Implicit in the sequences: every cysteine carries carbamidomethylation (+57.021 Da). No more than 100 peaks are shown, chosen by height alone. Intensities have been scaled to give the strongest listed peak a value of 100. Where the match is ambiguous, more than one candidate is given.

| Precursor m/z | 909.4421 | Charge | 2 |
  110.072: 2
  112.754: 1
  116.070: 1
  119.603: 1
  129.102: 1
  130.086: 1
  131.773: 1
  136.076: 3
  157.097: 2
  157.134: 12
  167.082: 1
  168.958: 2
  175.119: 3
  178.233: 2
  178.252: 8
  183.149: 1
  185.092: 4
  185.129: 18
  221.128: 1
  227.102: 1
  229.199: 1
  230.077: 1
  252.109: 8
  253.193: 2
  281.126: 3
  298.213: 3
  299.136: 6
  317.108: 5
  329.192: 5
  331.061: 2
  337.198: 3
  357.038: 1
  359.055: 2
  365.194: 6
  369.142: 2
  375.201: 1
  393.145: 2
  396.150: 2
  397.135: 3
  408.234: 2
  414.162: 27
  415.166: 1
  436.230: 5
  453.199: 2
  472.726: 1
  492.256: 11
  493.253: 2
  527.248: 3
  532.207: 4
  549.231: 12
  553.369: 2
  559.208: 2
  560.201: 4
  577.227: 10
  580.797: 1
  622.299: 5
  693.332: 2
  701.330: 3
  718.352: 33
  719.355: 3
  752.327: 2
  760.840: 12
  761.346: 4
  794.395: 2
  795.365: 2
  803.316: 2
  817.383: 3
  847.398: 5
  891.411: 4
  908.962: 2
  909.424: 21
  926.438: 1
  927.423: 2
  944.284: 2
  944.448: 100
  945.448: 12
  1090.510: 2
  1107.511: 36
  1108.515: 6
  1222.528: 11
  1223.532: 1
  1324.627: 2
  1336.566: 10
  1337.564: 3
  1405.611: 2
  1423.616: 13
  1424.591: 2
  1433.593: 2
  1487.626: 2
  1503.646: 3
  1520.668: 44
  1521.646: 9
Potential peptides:
1) ALLPSNDYPEPEYGPR [near certain, 99%]
Modified residues: none
Chemical formula: C82H120N20O27
Theoretical neutral mass: 1816.8632 Da
Precursor mass error: +3.6 ppm
Matched intensity: 72%
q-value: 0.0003
Observed mass: 1816.870 Da
Residues whose order the peaks leave open: A1-L2, S5-N6, P11-E12, G14-P15
Matched peaks:
ion	m/z
immonium Y	136.076
int PS-CO	157.097
a2	157.134
int PS-H2O	167.082
y1	175.119
int PS	185.092
b2	185.129
int PE	227.102
int ND	230.077
int PSN-H2O	281.126
b3	298.213
int PSN	299.136
int SND	317.108
y3	329.192
int PSND	414.162
int PSND+i	415.166
int PEPE	453.199
y8²⁺	472.726
y4	492.256
int PSNDY	577.227
y6-NH3	701.330
y6	718.352
y6+i	719.355
y13-NH3²⁺	752.327
y13²⁺	760.840
y13²⁺+i	761.346
y14²⁺	817.383
y7	847.398
y8-H2O	926.438
y8-NH3	927.423
y8	944.448
y8+i	945.448
y9	1107.511
y9+i	1108.515
y10	1222.528
y10+i	1223.532
y12-H2O	1405.611
y12	1423.616
y13-NH3	1503.646
y13	1520.668

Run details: The sample was taken from Moorella thermoacetica ATCC 39073. Conditions of this sample: strain: ATCC 39073. Peptides were generated by digestion with trypsin. Run on Orbitrap Fusion Lumos, fragmented with HCD.